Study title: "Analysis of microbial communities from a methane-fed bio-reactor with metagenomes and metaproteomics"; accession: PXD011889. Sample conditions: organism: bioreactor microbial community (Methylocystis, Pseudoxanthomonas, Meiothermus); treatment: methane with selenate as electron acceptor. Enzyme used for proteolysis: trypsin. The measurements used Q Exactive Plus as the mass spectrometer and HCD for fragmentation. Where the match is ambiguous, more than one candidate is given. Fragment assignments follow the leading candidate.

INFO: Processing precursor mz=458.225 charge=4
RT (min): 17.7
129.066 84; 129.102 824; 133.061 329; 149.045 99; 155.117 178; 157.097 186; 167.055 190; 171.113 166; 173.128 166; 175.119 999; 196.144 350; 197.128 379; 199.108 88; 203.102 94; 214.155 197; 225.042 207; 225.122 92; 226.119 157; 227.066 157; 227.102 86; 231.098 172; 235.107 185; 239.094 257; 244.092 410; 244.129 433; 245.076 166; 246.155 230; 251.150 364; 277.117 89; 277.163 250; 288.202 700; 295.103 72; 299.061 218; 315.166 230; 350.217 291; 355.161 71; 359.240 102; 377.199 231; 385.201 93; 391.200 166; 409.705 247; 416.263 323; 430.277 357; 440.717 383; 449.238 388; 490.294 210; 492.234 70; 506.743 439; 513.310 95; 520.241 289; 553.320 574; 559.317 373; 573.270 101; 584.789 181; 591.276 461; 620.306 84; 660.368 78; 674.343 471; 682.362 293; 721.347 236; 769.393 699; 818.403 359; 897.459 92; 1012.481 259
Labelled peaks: internal AG at 129.066; internal GV-CO at 129.102; internal GV at 157.097; y1 at 175.119; b2-H2O at 226.119; b2-NH3 at 227.102; internal DQ at 244.092; b2 at 244.129; internal FE at 277.117; y4(2+) at 277.163; y2 at 288.202; y6(2+) at 385.201; b3 at 391.200; b8(2+) at 409.705; y3 at 416.263; y7-NH3(2+) at 440.717; y8(2+) at 506.743; b4 at 520.241; y4 at 553.320; b5-H2O at 573.270; y10(2+) at 584.789; b5 at 591.276; y11(2+) at 620.306; y5 at 682.362; y6 at 769.393; b8 at 818.403; y7 at 897.459; y8 at 1012.481
Peptide candidates:
- KDFEAAGVDQSEHQIR - confident, 99%
Modified residues: none; Chemical formula: C77H120N24O28; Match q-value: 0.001; Neutral mass: 1828.871 Da; Residues the ladder does not order: K1-D2, G7-V8